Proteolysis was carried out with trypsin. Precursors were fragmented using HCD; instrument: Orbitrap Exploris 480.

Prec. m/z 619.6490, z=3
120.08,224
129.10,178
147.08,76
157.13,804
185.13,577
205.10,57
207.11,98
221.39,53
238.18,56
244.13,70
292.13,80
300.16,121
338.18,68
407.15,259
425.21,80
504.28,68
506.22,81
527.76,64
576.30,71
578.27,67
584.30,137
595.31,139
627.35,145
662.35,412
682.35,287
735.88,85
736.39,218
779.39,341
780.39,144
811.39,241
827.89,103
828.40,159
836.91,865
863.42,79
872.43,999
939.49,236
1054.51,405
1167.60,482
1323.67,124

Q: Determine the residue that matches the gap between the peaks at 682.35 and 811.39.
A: The spacing comes out at 129.04. That corresponds to glutamate (E), residue mass 129.04.

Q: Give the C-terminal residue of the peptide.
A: It is arginine (R).

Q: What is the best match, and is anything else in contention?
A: IADSFGVLDKESGLSYR [99%]

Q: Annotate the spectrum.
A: imm(F) 120.08, a2 157.13, b2 185.13, int(FG) 205.10, int(DK) 244.13, int(SFG) 292.13, b3 300.16, y2 338.18, int(DSFG) 407.15, y3 425.21, y9(2+) 527.76, y10(2+) 584.30, y5 595.31, y12(2+) 662.35, y6 682.35, y13(2+) 735.88, y14(2+) 779.39, y7 811.39, y15-18(2+) 827.89, y15-17(2+) 828.40, y15(2+) 836.91, y16-18(2+) 863.42, y16(2+) 872.43, y8 939.49, y9 1054.51, y10 1167.60, y12 1323.67

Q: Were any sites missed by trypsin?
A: 1 missed, following K10.

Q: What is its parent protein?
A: Probable peroxiredoxin prdx-3 (prdx-3, Q21824), residues 138 to 154.